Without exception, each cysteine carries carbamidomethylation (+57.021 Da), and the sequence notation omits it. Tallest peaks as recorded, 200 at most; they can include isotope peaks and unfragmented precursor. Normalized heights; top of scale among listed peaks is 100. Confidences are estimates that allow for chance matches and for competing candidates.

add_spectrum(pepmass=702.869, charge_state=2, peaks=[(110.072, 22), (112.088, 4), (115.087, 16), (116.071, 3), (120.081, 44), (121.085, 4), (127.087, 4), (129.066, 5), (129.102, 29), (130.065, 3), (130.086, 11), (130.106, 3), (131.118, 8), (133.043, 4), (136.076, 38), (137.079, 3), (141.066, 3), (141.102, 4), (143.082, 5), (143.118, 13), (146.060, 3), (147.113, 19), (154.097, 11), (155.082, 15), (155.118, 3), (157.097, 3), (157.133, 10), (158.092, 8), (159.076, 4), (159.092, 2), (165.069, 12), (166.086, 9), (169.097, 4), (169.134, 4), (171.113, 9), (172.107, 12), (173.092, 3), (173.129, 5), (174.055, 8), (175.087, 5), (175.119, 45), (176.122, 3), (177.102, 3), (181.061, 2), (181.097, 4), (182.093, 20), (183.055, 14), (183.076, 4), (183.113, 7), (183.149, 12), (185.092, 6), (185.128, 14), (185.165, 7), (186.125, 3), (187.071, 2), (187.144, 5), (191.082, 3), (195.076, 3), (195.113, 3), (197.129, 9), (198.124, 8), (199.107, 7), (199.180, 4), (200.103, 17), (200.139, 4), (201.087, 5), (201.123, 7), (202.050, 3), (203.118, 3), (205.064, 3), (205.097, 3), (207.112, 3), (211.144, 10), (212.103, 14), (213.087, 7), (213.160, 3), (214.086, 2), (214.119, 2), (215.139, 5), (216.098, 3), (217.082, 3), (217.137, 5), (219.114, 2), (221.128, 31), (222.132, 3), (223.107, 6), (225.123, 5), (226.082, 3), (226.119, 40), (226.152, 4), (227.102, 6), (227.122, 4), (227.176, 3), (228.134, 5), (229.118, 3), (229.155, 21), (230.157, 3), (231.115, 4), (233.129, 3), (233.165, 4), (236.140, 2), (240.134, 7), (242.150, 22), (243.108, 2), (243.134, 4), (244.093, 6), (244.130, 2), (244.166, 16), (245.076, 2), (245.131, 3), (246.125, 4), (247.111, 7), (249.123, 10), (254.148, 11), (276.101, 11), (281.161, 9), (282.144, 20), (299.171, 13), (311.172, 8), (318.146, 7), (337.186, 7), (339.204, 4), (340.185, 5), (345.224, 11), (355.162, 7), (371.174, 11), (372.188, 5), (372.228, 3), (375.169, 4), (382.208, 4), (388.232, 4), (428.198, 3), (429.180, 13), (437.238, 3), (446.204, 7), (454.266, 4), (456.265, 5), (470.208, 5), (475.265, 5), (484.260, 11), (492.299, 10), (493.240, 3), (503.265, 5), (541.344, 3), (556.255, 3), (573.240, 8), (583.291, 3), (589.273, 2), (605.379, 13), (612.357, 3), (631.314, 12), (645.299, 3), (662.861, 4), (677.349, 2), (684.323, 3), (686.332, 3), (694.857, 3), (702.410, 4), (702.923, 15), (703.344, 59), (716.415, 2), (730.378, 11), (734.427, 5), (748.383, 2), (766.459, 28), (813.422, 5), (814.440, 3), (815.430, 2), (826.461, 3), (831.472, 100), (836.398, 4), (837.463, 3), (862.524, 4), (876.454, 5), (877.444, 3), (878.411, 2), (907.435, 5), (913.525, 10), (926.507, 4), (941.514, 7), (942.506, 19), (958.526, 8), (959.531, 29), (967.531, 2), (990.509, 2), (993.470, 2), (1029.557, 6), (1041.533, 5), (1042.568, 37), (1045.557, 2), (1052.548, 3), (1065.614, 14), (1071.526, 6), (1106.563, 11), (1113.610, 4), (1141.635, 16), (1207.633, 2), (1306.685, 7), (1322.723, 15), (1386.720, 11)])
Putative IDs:
- QAVM(+15.99)QPELFGLR 99%
PTMs: oxidation on M4 | Molecular formula: C62H101N17O18S | Monoisotopic mass: 1403.7231 Da | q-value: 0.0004
Fragment assignments: 831.472 y7, 175.119 y1, 120.081 immonium F, 1042.568 y9-CH4SO, 959.531 y8, 282.144 b3-NH3, 182.093 b2-H2O, 942.506 y8-NH3, 200.103 b2, 1141.635 y10-CH4SO, 605.379 y5, 299.171 b3, 429.180 b4-NH3, 172.107 a2, 1106.563 y9, 345.224 y3, 281.161 b3-H2O, 158.092 y1-NH3, 318.146 internal AVM(+15.99), 941.514 y8-H2O, 355.162 internal QPE, 446.204 b4, 475.265 y4-NH3, 734.427 y6, 340.185 internal PEL, 382.208 b4-CH4SO, 375.169 internal VM(+15.99)Q, 121.085 immonium F isotope, 112.088 immonium R-NH3, 183.076 b2-NH3, 428.198 b4-H2O, 814.440 y7-NH3, 176.122 y1 isotope, 556.255 b5-H2O, 716.415 y6-H2O

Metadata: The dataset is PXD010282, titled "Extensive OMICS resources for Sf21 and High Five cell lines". Species listed for the study: Spodoptera frugiperda and Trichoplusia ni. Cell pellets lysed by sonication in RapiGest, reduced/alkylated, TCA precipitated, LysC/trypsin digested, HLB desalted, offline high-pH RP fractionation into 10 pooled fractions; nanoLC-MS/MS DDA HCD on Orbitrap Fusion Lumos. Sample conditions: strain: Sf21; material: cells; extract: tryptic peptides, high pH reversed-phase prefractionated; method: MaxQuant Andromeda peak list, HCD FTMS. Protease used: trypsin. Fragment m/z values are singly charged equivalents where a charge could be assigned, and as recorded otherwise.